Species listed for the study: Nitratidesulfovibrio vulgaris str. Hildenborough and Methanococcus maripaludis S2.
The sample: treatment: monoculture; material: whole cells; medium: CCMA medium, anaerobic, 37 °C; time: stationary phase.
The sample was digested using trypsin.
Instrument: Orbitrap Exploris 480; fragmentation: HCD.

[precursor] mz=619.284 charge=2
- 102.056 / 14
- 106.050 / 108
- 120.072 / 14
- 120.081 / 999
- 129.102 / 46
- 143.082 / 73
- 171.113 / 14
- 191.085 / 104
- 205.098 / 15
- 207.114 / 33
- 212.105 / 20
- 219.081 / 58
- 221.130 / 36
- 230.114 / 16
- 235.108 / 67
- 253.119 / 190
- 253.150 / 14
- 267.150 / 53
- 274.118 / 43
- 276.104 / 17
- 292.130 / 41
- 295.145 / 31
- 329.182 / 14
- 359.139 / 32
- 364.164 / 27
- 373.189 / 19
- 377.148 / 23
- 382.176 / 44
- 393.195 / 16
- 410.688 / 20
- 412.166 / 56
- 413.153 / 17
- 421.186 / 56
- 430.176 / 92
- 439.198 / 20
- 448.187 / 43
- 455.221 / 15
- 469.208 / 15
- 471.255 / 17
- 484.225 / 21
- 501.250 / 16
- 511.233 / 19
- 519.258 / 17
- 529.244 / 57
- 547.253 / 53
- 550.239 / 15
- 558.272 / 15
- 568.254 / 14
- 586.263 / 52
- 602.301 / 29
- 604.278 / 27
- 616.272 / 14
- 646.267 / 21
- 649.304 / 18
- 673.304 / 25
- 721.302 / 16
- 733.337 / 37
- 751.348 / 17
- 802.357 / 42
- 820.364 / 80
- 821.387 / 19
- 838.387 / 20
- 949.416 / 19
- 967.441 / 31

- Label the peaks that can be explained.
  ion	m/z
y1 +S	106.050
y2 +F	253.119
b2 +SM	219.081
b3 +G	276.104
b4 +T	377.148
b5 +A	448.187
b6 +V	547.253
b7 +G	604.278
b8 +F	751.348
b9 +S	838.387
y2-H2O	235.108
y3-H2O	382.176
y4-H2O	469.208
y5-H2O	616.272
y6-H2O	673.304
b4-H2O	359.139
b5-H2O	430.176
b6-H2O	529.244
b7-H2O	586.263
b8-H2O	733.337
b9-H2O	820.364
b10-H2O	967.441
a2	191.085
a6	519.258
int. AV	171.113
int. GF	205.098
int. GTA-H2O	212.105
int. GTA	230.114
int. FF-CO	267.150
int. GFS-H2O	274.118
int. GFS	292.130
int. FF	295.145
int. GTAV	329.182
int. GFSF	439.198
Imm-F	120.081

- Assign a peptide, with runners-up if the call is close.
  SMGTAVGFSFFS (0.99)

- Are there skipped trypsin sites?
  Missed sites: 0.

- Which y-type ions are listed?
  y1 and y2.

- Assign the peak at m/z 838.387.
  Assignment for m/z 838.387: b9, i.e. the first 9 residues (SMGTAVGFS), charge 1+.

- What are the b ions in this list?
  b2, b3, b4, b5, b6, b7, b8 and b9.